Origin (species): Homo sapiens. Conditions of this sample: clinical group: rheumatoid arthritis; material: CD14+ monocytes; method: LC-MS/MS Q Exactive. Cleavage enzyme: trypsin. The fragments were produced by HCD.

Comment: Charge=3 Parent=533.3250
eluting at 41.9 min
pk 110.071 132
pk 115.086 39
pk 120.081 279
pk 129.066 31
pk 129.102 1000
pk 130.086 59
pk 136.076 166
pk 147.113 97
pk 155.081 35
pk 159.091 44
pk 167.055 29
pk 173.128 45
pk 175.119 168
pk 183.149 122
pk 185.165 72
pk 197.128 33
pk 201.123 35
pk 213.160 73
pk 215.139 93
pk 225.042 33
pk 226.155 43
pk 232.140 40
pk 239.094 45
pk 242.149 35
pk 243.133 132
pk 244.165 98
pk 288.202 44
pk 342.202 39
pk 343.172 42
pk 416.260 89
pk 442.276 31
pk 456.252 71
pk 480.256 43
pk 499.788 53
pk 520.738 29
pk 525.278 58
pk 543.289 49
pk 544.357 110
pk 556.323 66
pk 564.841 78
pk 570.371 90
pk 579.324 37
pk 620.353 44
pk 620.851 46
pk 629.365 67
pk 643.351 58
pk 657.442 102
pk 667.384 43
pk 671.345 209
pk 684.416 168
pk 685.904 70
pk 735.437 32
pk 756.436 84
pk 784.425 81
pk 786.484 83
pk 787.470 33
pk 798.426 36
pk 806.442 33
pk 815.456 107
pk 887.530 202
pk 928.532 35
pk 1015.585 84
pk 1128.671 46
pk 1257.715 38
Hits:
* KVLELQTELKQLR - 0.99
Calculated mass: 1596.9563 Da
Protein match: Protein bicaudal D homolog 2 (BICD2, Q8TD16)
Location: 117-129
Protein's organism: Homo sapiens
Measured neutral mass: 1596.953 Da
Order not shown by the fragments: none
Marked peaks: y1 = 175.119, y2 = 288.202, y3 = 416.260, y4 = 544.357, y5 = 657.442, y6 = 786.484, y7 = 887.530, y8 = 1015.585, y9 = 1128.671, y9^2+ = 564.841, y10 = 1257.715, y10^2+ = 629.365, y11^2+ = 685.904, y12^2+ = 735.437, y8-NH3^2+ = 499.788, y9-NH3^2+ = 556.323, y10-H2O^2+ = 620.353, y10-NH3^2+ = 620.851, internal-VLE = 342.202